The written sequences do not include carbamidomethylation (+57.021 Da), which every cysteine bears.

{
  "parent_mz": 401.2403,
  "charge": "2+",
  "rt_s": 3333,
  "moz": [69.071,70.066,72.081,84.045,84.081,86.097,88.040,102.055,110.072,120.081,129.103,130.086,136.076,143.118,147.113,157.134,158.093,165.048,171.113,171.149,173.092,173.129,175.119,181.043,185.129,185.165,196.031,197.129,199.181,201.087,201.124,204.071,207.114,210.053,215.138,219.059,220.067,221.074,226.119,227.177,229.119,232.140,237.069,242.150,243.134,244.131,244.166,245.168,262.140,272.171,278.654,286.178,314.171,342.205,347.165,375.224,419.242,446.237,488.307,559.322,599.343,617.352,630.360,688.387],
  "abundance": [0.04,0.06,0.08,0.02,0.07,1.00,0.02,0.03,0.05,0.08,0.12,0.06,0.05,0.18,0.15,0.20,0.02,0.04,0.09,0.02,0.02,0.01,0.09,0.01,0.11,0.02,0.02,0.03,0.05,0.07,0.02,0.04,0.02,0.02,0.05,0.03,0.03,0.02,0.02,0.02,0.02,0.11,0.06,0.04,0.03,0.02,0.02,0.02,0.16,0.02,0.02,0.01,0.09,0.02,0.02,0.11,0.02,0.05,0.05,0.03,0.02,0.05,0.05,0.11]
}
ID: IAEILDK
Conf.: fairly high
Formula: C36H64N8O12
Calculated mass: 800.4644 Da
Ion assignments:
imm E-H2O: 84.045
imm K-NH3: 84.081
imm L/I: 86.097
imm D: 88.040
imm E: 102.055
y1-H2O: 129.103
y1-NH3: 130.086
y1: 147.113
a2: 157.134
AE-CO internal: 173.092
b2: 185.129
IL-CO internal: 199.181
AE internal: 201.087
LD-CO internal: 201.124
EI-CO internal: 215.138
IL internal: 227.177
LD internal: 229.119
EI internal: 243.134
y2-H2O: 244.131
y2: 262.140
a3: 286.178
b3: 314.171
ILD internal: 342.205
y3: 375.224
y4: 488.307
y5-H2O: 599.343
y5: 617.352
y6: 688.387

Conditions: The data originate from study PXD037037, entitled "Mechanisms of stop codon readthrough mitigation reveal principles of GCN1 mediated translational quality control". The study's record names Caenorhabditis elegans and Homo sapiens. enzyme=trypsin. The fragmentation method was HCD, and the measurements were made on Q Exactive HF.